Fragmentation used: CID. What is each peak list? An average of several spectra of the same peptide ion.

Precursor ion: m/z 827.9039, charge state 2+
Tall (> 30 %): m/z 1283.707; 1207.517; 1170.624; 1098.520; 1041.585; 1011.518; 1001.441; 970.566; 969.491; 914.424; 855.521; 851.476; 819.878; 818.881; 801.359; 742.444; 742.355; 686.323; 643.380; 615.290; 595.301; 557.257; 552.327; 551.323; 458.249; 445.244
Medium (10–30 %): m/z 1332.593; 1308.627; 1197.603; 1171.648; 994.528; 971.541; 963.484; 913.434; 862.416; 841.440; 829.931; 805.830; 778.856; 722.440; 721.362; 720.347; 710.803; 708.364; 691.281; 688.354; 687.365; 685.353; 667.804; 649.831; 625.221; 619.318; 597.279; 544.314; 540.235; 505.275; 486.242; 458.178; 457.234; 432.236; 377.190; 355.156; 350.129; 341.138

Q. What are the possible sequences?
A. TNQNVEQVFFAMAR [0.99]

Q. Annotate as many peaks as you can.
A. y3 at 377.190 | b4 at 458.178 | b5-17 at 540.235 | b5 at 557.257 | y5 at 595.301 | b6 at 686.323 | y12^2+ at 720.347 | y6 at 742.355 | parent-18^2+ at 818.881 | y7 at 841.440 | b8 at 913.434 | y8 at 969.491 | y9 at 1098.520 | y10 at 1197.603

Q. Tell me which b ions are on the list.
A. b4, b5, b6 and b8.

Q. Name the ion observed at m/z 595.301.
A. The peak at m/z 595.301 belongs to y5, i.e. the last 5 residues (FAMAR), charge 1+.

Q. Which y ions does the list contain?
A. y3, y5, y6, y7, y8, y9, y10 and y12.